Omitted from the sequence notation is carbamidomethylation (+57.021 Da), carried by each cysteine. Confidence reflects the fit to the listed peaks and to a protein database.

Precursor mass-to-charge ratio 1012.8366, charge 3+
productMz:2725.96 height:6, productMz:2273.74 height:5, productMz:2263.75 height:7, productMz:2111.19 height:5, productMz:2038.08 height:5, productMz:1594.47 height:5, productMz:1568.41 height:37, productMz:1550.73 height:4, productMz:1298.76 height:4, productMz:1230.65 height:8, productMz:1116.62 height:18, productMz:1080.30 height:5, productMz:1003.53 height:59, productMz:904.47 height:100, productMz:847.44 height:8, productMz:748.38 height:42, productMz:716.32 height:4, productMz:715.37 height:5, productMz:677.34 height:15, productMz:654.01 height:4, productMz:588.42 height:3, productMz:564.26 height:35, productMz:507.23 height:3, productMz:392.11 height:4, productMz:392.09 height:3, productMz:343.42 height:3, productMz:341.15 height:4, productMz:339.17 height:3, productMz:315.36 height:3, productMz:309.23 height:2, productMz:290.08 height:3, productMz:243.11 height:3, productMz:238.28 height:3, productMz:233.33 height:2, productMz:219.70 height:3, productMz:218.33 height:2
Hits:
1) DVKPDQFVECFIAEQNLVGVAIGCATR | 90%
Share of listed intensity explained: 71%
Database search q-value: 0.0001
Residues whose order the peaks leave open: D1-Q15, C24-R27
Interpreted peaks: 904.47 (y9), 1003.53 (y10), 748.38 (y7), 564.26 (y5), 1116.62 (y11), 677.34 (y6), 847.44 (y8), 1230.65 (y12), 716.32 (int. PDQFVE), 341.15 (int. PDQ), 290.08 (int. EC), 507.23 (y4), 243.11 (int. QN)

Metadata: Derived from Schistosoma mansoni. Proteolytic enzyme: trypsin.